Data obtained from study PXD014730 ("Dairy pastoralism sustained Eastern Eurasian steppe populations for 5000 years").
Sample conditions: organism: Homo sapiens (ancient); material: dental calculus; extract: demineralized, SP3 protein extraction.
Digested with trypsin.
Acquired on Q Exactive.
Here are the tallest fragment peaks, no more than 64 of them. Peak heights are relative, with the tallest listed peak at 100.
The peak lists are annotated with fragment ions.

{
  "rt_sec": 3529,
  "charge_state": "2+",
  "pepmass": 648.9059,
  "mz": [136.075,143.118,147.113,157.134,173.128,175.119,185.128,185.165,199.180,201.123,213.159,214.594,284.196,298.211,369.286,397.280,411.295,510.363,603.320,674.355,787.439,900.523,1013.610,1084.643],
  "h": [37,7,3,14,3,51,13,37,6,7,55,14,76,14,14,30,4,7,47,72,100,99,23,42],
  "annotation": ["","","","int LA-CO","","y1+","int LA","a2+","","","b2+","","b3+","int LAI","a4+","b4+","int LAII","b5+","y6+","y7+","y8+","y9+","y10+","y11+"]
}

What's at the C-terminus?
Arginine, written R.

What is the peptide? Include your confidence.
VLAIILAGGEGKR (99%)

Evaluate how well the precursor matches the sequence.
Calculated m/z 648.9035 implies an error of +3.6 ppm.

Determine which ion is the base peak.
The peak at m/z 787.439 is the ion y8+, which here means the last 8 residues (LAGGEGKR), charge 1+.

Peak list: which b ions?
b2, b3, b4 and b5.

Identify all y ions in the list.
y1, y6, y7, y8, y9, y10 and y11.